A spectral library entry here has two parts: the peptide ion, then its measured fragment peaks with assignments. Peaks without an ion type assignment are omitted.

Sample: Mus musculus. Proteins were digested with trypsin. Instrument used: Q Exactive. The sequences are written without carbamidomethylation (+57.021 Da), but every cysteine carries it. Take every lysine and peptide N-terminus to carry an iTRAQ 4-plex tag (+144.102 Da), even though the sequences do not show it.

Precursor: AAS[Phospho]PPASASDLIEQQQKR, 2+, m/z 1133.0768
moz:112.087 abundance:3 ion:imm. R-17
moz:145.109 abundance:17 ion:cleaved tag
moz:175.119 abundance:18 ion:y1
moz:188.150 abundance:11 ion:a1
moz:195.113 abundance:2 ion:PP internal
moz:216.144 abundance:13 ion:b1
moz:259.188 abundance:3 ion:a2
moz:287.185 abundance:4 ion:b2
moz:356.205 abundance:100 ion:b3-98
moz:447.316 abundance:7 ion:y2
moz:453.257 abundance:16 ion:b4-98
moz:621.348 abundance:8 ion:b6-98
moz:703.435 abundance:3 ion:y4
moz:831.493 abundance:12 ion:y5
moz:849.460 abundance:3 ion:y14-17^2
moz:857.962 abundance:4 ion:y14^2
moz:897.984 abundance:3 ion:y15-17^2
moz:906.488 abundance:3 ion:y15^2
moz:960.533 abundance:10 ion:y6
moz:981.475 abundance:8 ion:b10-98
moz:1073.610 abundance:8 ion:y7
moz:1084.085 abundance:11 ion:precursor-98^2
moz:1186.702 abundance:20 ion:y8
moz:1388.759 abundance:3 ion:y10
moz:1546.829 abundance:3 ion:y12
moz:1714.906 abundance:12 ion:y14
moz:1811.964 abundance:8 ion:y15
Confidence in the match: firm

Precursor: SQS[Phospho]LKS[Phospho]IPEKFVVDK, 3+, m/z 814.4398
moz:101.071 abundance:12 ion:imm. Q
moz:102.055 abundance:12 ion:imm. E
moz:120.081 abundance:12 ion:imm. F
moz:145.109 abundance:22 ion:cleaved tag
moz:232.141 abundance:8 ion:b1
moz:291.215 abundance:100 ion:y1
moz:406.243 abundance:16 ion:y2
moz:407.758 abundance:6 ion:b5-98^2
moz:429.223 abundance:9 ion:b3-98
moz:505.312 abundance:17 ion:y3
moz:512.326 abundance:10 ion:y6^2
moz:604.378 abundance:10 ion:y4
moz:625.375 abundance:23 ion:y8^2
moz:646.369 abundance:4 ion:PEKF internal
moz:751.447 abundance:15 ion:y5
moz:1249.735 abundance:11 ion:y8
Confidence in the match: good

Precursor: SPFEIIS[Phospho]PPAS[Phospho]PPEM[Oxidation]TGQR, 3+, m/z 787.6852
moz:101.071 abundance:7 ion:imm. Q
moz:102.055 abundance:7 ion:imm. E
moz:120.081 abundance:21 ion:imm. F
moz:145.109 abundance:11 ion:cleaved tag
moz:175.119 abundance:14 ion:y1
moz:204.145 abundance:13 ion:a1
moz:232.141 abundance:28 ion:b1
moz:360.198 abundance:18 ion:y3
moz:374.171 abundance:36 ion:PFE internal
moz:434.219 abundance:18 ion:y8-64^2
moz:448.266 abundance:4 ion:a3
moz:461.247 abundance:7 ion:y4
moz:466.219 abundance:7 ion:y8^2
moz:476.263 abundance:24 ion:b3
moz:487.254 abundance:6 ion:PFEI internal
moz:544.284 abundance:14 ion:y5-64
moz:605.305 abundance:100 ion:b4
moz:673.325 abundance:15 ion:y6-64
moz:682.285 abundance:5 ion:y12^2
moz:718.389 abundance:57 ion:b5
moz:770.382 abundance:35 ion:y7-64
moz:834.377 abundance:14 ion:y7
moz:867.433 abundance:43 ion:y8-64
moz:900.495 abundance:5 ion:b7-98
moz:931.429 abundance:21 ion:y8
moz:1071.479 abundance:9 ion:y10-98
moz:1168.542 abundance:22 ion:y11-98
Confidence in the match: firm

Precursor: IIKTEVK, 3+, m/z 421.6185
moz:102.055 abundance:3 ion:imm. E
moz:145.109 abundance:100 ion:cleaved tag
moz:230.198 abundance:18 ion:a1
moz:231.097 abundance:5 ion:TE internal
moz:258.193 abundance:31 ion:b1
moz:291.215 abundance:73 ion:y1
moz:322.241 abundance:14 ion:b3^2
moz:363.757 abundance:4 ion:b4-18^2
moz:386.289 abundance:5 ion:IK internal
moz:390.283 abundance:64 ion:y2
moz:415.617 abundance:3 ion:precursor-18^3
moz:428.280 abundance:4 ion:b5-18^2
moz:437.286 abundance:29 ion:b5^2
moz:446.789 abundance:78 ion:y5^2
moz:501.316 abundance:18 ion:y3-18
moz:503.293 abundance:4 ion:KTE internal
moz:503.331 abundance:93 ion:y6^2
moz:519.326 abundance:16 ion:y3
moz:602.363 abundance:12 ion:y4-18
moz:616.377 abundance:11 ion:IKTE internal
moz:620.373 abundance:64 ion:y4
moz:892.570 abundance:10 ion:y5
Confidence in the match: firm

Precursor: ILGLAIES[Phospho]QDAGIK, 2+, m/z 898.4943
moz:102.055 abundance:5 ion:imm. E
moz:145.109 abundance:81 ion:cleaved tag
moz:171.113 abundance:4 ion:LG internal
moz:230.198 abundance:19 ion:a1
moz:242.150 abundance:5 ion:GLA internal
moz:258.193 abundance:46 ion:b1
moz:291.215 abundance:100 ion:y1
moz:355.234 abundance:6 ion:LGLA internal
moz:371.277 abundance:11 ion:b2
moz:404.300 abundance:19 ion:y2
moz:428.300 abundance:93 ion:b3
moz:461.321 abundance:45 ion:y3
moz:513.389 abundance:38 ion:a4
moz:532.359 abundance:87 ion:y4
moz:541.385 abundance:68 ion:b4
moz:612.420 abundance:59 ion:b5
moz:647.383 abundance:16 ion:y5
moz:725.504 abundance:5 ion:b6
moz:758.418 abundance:12 ion:y6-17
moz:844.466 abundance:19 ion:y7-98
moz:973.509 abundance:27 ion:y8-98
moz:1086.589 abundance:16 ion:y9-98
moz:1157.626 abundance:16 ion:y10-98
moz:1327.726 abundance:6 ion:y12-98
moz:1440.809 abundance:5 ion:y13-98
Confidence in the match: firm

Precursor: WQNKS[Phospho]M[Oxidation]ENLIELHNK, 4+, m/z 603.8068
moz:102.055 abundance:16 ion:imm. E
moz:110.072 abundance:100 ion:imm. H
moz:145.109 abundance:24 ion:cleaved tag
moz:271.662 abundance:45 ion:y3^2
moz:291.216 abundance:48 ion:y1
moz:328.204 abundance:23 ion:y4^2
moz:388.231 abundance:24 ion:y2-17
moz:405.258 abundance:74 ion:y2
moz:423.248 abundance:6 ion:b4^2
moz:457.761 abundance:7 ion:b5-98^2
moz:531.273 abundance:6 ion:b6-98^2
moz:542.319 abundance:38 ion:y3
moz:652.820 abundance:30 ion:b8-98^2
moz:655.400 abundance:14 ion:y4
moz:709.359 abundance:21 ion:b9-98^2
moz:784.445 abundance:8 ion:y5
Confidence in the match: firm